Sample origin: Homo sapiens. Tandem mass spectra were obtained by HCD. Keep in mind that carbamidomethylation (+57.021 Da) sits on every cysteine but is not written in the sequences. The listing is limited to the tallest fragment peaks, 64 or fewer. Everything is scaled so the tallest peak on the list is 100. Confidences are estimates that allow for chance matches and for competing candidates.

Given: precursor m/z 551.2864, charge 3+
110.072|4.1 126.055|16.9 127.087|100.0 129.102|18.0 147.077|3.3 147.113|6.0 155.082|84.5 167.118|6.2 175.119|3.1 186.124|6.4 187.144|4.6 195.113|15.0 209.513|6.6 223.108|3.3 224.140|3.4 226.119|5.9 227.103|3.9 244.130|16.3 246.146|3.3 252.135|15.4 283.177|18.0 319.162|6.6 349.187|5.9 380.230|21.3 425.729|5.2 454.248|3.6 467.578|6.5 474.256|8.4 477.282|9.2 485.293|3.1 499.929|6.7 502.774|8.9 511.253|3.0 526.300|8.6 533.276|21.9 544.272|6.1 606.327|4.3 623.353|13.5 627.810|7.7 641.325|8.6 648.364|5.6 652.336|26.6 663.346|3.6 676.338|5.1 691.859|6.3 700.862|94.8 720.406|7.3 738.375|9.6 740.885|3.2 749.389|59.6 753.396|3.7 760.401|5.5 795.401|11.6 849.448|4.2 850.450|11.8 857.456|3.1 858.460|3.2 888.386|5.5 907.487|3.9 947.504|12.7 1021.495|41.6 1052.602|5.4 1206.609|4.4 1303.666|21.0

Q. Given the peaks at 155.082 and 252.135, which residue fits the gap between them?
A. Measured gap 97.053 versus residue mass 97.053: a match to proline (P).

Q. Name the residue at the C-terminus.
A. Lysine, symbol K.

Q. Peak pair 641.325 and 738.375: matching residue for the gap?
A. The observed gap, 97.050, agrees with the residue mass of proline (P), 97.053.

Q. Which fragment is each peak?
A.
127.087 a2
129.102 y1-H2O
147.113 y1
155.082 b2
167.118 int. PP-CO
186.124 int. GK
195.113 int. PP
224.140 a3
226.119 int. PQ
227.103 int. PQ(deam)
244.130 y2-H2O
252.135 b3
283.177 int. PGK
319.162 y3
349.187 b4
380.230 int. PPGK
467.578 y14+++
477.282 int. PPPGK
499.929 y15+++
511.253 y10++
544.272 y5
606.327 int. PPGKPQ(deam)
641.325 y6
652.336 y13++
691.859 y14-H2O++
700.862 y14++
738.375 y7
749.389 y15++
795.401 y8
857.456 b9
858.460 b9 isotope
1021.495 y10
1206.609 y12
1303.666 y13

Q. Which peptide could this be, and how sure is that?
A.
* GPPPPGKPQ(deam)GPPPQGDK (0.99)